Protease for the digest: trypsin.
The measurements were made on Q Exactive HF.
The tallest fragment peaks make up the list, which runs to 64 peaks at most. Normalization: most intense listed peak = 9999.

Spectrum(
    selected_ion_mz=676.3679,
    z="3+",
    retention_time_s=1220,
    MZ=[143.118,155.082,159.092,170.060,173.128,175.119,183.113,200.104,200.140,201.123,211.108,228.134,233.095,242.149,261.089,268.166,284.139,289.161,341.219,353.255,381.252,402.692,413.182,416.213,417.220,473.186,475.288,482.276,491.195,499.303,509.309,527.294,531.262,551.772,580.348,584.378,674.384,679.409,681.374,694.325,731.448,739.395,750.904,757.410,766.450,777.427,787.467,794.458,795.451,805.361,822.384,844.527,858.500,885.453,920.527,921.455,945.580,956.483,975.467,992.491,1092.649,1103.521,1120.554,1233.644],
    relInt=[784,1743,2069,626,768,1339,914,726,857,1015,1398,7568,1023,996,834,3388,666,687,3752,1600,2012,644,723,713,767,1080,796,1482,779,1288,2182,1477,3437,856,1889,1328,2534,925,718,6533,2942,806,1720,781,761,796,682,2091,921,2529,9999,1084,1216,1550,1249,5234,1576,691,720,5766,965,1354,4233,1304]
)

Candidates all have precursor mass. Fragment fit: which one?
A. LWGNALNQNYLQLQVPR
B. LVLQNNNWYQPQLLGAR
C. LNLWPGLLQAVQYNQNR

LNLWPGLLQAVQYNQNR, listed as C.

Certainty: 99%
Assignments: 822.38 [y6], 228.13 [b2], 694.33 [y5], 992.49 [y8], 921.46 [y7], 1120.55 [y9], 341.22 [b3], 531.26 [y4], 268.17 [internal PGL], 805.36 [y6-NH3], 509.31 [internal PGLLQ], 794.46 [b7], 159.09 [immonium W], 381.25 [internal PGLL], 580.35 [internal PGLLQA], 155.08 [internal PG], 750.90 [y13++], 527.29 [b4], 211.11 [b2-NH3], 1103.52 [y9-NH3], 175.12 [y1], 1233.64 [y10], 499.30 [a4], 242.15 [internal LQ], 200.14 [a2], 777.43 [b7-NH3], 417.22 [y3], 200.10 [internal QA], 975.47 [y8-NH3], 681.37 [b6], 289.16 [y2], 284.14 [internal WP]